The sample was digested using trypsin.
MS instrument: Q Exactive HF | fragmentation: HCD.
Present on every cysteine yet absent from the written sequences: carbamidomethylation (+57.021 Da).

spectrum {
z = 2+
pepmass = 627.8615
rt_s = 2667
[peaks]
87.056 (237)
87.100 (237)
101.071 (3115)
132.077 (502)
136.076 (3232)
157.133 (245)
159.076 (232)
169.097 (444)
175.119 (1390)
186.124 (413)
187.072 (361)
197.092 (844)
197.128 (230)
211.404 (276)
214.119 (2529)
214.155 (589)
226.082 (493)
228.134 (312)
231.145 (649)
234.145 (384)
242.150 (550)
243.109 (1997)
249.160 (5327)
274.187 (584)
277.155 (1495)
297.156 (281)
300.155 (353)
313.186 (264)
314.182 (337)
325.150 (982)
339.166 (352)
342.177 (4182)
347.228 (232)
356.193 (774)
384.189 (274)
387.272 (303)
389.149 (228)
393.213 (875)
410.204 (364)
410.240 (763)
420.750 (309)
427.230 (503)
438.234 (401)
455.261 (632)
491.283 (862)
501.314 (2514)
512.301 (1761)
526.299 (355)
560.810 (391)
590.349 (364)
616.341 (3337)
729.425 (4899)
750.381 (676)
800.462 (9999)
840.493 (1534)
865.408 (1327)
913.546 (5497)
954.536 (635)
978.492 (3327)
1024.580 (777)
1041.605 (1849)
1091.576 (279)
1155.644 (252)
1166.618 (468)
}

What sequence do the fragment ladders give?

A neutral mass of 1253.708 Da follows from the precursor at m/z 627.8615 with charge 2+.

y ladder (C-terminus first), start = water + proton (19.018):
y1 175.119: +156.101 = R
y2 274.187: +99.068 = V
y3 387.272: +113.085 = L/I
y4 501.314: +114.042 = N
y5 616.341: +115.027 = D
y6 729.425: +113.084 = L/I
y7 800.462: +71.037 = A
y8 913.546: +113.084 = L/I
y9 1041.605: +128.059 = Q
y10 1155.644: +114.039 = N
From the last y ion to the intact peptide (MH+): 99.07 = V

b ions in order from the N-terminus, measured from a proton (1.007):
b2 214.119: +213.112 = a gap that fits G + R, or N + V (order open)
b3 342.177: +128.058 = Q
b4 455.261: +113.084 = L/I
b5 526.299: +71.038 = A

Spectrum assigned to VNQLAIDNLVR (calc. 1253.709 Da). The mass differences alone cannot distinguish L from I.

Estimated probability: 99%
Matched peaks: 800.462 y7, 913.546 y8, 729.425 y6, 342.177 b3, 616.341 y5, 101.071 imm. Q, 214.119 b2, 501.314 y4, 243.109 internal-NQ, 1041.605 y9, 512.301 y9-H2O^2+, 175.119 y1, 325.150 b3-NH3, 197.092 b2-NH3, 1024.580 y9-NH3, 356.193 internal-NQL, 455.261 b4, 214.155 internal-QL-CO, 274.187 y2, 242.150 internal-QL, 427.230 internal-NQLA, 186.124 a2, 438.234 b4-NH3, 526.299 b5, 300.155 internal-AID, 314.182 a3, 228.134 internal-NL, 387.272 y3, 313.186 internal-QLA, 1155.644 y10, 87.056 imm. N
Probably co-isolated: YILDCVGSLSK [z=2] - 234.145 y2, 277.155 b2, 347.228 y3, 491.283 y5, 590.349 y6, 750.381 y7, 865.408 y8, 978.492 y9, 1091.576 y10